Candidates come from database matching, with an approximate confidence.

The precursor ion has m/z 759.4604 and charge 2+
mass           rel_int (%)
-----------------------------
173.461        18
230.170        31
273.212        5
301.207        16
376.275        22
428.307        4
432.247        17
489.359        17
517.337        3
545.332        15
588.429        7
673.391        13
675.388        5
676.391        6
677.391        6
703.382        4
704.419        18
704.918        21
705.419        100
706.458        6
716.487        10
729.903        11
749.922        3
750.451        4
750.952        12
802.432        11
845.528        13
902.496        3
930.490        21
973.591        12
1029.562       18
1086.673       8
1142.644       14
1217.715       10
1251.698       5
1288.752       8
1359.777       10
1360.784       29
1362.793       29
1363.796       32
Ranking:
1. [TMT6plex]-AMLQEQVLK[TMT6plex] (99%)
Modifications: a TMT 6/10/11-plex tag on the N-terminus and a TMT 6/10/11-plex tag on K9; Elemental formula: C62[13C]8H122N14[15N]2O18S; Calculated monoisotopic mass: 1516.9053 Da; Precursor error: +0.6 ppm; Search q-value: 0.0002; Protein's organism: Homo sapiens; Neutral mass: 1516.906 Da
Fragment matches: 376.275 = y1 +K[TMT6plex], 489.359 = y2 +L, 588.429 = y3 +V, 716.487 = y4 +Q, 845.528 = y5 +E, 973.591 = y6 +Q, 1086.673 = y7 +L, 1217.715 = y8 +M, 301.207 = b1 +[TMT6plex]-A, 432.247 = b2 +M, 545.332 = b3 +L, 673.391 = b4 +Q, 802.432 = b5 +E, 930.490 = b6 +Q, 1029.562 = b7 +V, 1142.644 = b8 +L, 273.212 = a1, 517.337 = a3, 902.496 = a6, 750.451 = precursor-H2O++, 750.952 = precursor-NH3++, 230.170 = intact tag

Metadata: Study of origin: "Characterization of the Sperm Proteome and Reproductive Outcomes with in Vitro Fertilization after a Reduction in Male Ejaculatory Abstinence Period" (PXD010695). Derived from Homo sapiens. Conditions of this sample: material: sperm from semen; clinical group: normal. Digestion enzyme: trypsin. The measurements used Orbitrap Fusion as the mass spectrometer and HCD for fragmentation.